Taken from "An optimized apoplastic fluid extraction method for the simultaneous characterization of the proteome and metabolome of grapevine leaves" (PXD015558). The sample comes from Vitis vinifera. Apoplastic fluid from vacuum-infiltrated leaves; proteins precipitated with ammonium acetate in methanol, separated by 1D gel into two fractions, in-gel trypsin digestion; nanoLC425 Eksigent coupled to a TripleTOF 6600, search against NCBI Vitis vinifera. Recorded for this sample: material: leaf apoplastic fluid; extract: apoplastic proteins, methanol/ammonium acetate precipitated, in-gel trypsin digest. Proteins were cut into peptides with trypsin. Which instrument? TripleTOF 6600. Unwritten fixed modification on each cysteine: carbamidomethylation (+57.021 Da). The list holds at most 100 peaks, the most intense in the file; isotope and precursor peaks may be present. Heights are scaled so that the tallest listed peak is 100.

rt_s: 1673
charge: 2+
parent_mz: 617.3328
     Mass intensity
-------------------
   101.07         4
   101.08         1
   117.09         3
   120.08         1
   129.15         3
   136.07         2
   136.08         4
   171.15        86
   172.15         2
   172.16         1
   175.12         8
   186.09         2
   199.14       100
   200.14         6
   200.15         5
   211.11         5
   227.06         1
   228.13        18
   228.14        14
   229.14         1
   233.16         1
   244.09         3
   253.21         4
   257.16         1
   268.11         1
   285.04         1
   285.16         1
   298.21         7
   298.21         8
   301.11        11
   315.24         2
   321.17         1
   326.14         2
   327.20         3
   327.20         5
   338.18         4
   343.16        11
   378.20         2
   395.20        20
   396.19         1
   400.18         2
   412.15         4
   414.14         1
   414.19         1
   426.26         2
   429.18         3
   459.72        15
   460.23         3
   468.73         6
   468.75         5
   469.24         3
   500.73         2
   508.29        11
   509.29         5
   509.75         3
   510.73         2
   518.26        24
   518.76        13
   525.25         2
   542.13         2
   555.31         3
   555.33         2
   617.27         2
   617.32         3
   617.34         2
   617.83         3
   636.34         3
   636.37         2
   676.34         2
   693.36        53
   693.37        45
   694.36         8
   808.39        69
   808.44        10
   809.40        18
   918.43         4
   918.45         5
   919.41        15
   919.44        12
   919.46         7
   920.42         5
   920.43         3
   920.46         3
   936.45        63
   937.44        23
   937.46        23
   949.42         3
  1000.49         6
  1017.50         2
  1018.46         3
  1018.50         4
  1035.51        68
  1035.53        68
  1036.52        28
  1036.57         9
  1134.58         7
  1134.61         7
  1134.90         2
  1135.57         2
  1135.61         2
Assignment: VVVQDGQLGYR, probability 0.99
Monoisotopic mass: 1232.6513 Da
Precursor mass error: -0.2 ppm
Observed mass: 1232.651 Da
Residues the ladder does not order: none
Assignments: 101.07 imm. Q, 136.08 imm. Y, 171.15 a2, 172.15 a2+i, 175.12 y1, 186.09 internal-GQ, 199.14 b2, 200.14 internal-VQ-CO, 200.15 b2+i, 228.14 internal-VQ, 229.14 internal-VQ+i, 244.09 internal-QD, 298.21 b3, 301.11 internal-QDG, 327.20 internal-VVQ, 338.18 y2, 343.16 internal-VQD, 395.20 y3, 396.19 y7-NH3^2, 400.18 internal-VQDG, 414.19 internal-DGQL, 426.26 b4, 429.18 internal-QDGQ, 459.72 y8-H2O^2, 460.23 y8-H2O^2+i, 468.73 y8^2, 469.24 y8^2+i, 508.29 y4, 509.29 y4+i, 509.75 y9-NH3^2, 518.26 y9^2, 518.76 y9^2+i, 617.34 precursor^2, 617.83 precursor^2+i, 636.34 y5, 676.34 y6-NH3, 693.37 y6, 694.36 y6+i, 808.39 y7, 809.40 y7+i, 918.45 y8-H2O, 919.44 y8-NH3, 920.43 y8-NH3+i, 936.45 y8, 937.46 y8+i, 1017.50 y9-H2O, 1018.50 y9-NH3, 1035.53 y9, 1036.52 y9+i, 1134.58 y10, 1135.57 y10+i